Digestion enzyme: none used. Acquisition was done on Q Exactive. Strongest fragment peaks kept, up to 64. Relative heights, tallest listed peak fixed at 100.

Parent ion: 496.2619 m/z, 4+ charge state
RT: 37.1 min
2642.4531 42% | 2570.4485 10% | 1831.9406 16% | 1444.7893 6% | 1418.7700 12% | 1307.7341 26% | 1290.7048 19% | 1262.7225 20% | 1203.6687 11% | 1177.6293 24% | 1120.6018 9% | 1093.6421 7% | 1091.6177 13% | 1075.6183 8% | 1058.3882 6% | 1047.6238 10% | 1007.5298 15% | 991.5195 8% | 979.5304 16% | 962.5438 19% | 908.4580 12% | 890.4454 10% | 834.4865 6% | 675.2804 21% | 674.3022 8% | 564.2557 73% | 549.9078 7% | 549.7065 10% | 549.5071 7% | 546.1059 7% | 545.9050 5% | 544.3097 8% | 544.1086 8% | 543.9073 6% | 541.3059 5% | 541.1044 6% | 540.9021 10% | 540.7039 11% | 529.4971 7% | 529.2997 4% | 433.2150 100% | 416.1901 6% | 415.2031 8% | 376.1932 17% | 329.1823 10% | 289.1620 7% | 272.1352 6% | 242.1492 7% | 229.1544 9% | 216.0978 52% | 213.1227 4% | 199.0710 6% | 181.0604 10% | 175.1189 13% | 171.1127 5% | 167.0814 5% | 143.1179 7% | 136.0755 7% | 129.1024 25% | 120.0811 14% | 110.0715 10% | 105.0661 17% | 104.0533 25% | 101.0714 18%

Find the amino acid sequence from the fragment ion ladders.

Neutral mass 1981.018 Da (precursor m/z 496.2619, 4+).

Stepping through the y ions from the C-terminus, beginning from water plus a proton (19.018):
y1 175.1189: +156.1011 = R
y2 289.1620: +114.0431 = N
y3 376.1932: +87.0312 = S
y4 433.2150: +57.0218 = G
y5 564.2557: +131.0407 = M
Delta mass, final y ion to intact peptide (MH+): 1417.77 = an unresolved gap

Start at 1.007 (a proton) and follow the b series from the N-terminus:
b2 216.0978: +215.0905 = possibly N + T, or Q + S (order not shown)
b3 329.1823: +113.0845 = L/I
b? 908.4580: +579.2757 = an unresolved gap
b? 1007.5298: +99.0718 = V
b? 1120.6018: +113.0720 = L/I
b? 1177.6293: +57.0275 = G
b? 1290.7048: +113.0755 = L/I
b? 1418.7700: +128.0652 = Q

Together the steps give <gap 215.0905>L<gap 579.2757>VLGLQMGSNR, with each open stretch written as its mass. Any L could be I.

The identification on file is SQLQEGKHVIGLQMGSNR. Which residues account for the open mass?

- SQ: calculated 215.091, observed 215.0905
- QEGKH: calculated 579.277, observed 579.2757
Calculated mass 1981.016 Da; observed 1981.018 Da.

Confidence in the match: 0.99
Peaks accounted for:
* 101.0714 = immonium Q
* 104.0533 = immonium M
* 110.0715 = immonium H
* 143.1179 = internal IG-CO
* 171.1127 = internal IG
* 175.1189 = y1
* 199.0710 = b2-NH3
* 216.0978 = b2
* 242.1492 = internal QL
* 272.1352 = y2-NH3
* 289.1620 = y2
* 329.1823 = b3
* 376.1932 = y3
* 415.2031 = y4-H2O
* 416.1901 = y4-NH3
* 433.2150 = y4
* 564.2557 = y5
* 674.3022 = y6-H2O
* 890.4454 = b8-H2O
* 908.4580 = b8
* 979.5304 = a9
* 991.5195 = parent++
* 1007.5298 = b9
* 1120.6018 = b10
* 1177.6293 = b11
* 1262.7225 = a12
* 1290.7048 = b12
* 1418.7700 = b13